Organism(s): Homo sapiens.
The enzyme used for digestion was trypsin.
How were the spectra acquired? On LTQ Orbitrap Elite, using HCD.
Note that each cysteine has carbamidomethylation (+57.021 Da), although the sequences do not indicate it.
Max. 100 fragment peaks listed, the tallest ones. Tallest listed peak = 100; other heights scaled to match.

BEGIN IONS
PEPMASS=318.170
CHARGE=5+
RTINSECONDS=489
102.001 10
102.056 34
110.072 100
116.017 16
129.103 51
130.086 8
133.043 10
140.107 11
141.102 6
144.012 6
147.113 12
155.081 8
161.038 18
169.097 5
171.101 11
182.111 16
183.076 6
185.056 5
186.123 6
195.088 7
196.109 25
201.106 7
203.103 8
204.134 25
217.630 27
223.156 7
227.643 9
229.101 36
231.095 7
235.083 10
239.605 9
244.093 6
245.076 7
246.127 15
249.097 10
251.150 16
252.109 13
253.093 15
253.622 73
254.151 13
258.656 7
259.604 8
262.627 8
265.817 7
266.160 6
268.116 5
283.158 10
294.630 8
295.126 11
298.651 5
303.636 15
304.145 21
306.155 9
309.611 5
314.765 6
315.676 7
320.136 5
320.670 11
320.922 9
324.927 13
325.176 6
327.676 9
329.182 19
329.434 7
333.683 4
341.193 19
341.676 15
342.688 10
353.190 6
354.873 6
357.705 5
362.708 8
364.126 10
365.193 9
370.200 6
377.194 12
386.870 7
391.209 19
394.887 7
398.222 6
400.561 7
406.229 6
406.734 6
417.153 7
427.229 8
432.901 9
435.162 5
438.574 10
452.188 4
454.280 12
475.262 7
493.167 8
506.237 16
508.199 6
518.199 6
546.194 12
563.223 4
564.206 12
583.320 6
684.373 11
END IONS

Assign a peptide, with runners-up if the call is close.
CINHLHKTELHGK [99%]

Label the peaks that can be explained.
102.056 immonium E | 110.072 immonium H | 129.103 y1-H2O | 130.086 y1-NH3 | 133.043 a1 | 147.113 y1 | 171.101 y3++ | 186.123 y2-H2O | 204.134 y2 | 227.643 y4++ | 246.127 a2 | 283.158 y5-H2O++ | 314.765 precursor-NH3^5 | 333.683 y6-H2O++ | 341.193 y3 | 342.688 y6++ | 354.873 y9+++ | 365.193 internal INH | 398.222 y7-NH3++ | 400.561 y10+++ | 406.734 y7++ | 438.574 y11+++ | 454.280 y4 | 475.262 y8++ | 508.199 b4-NH3 | 583.320 y5 | 684.373 y6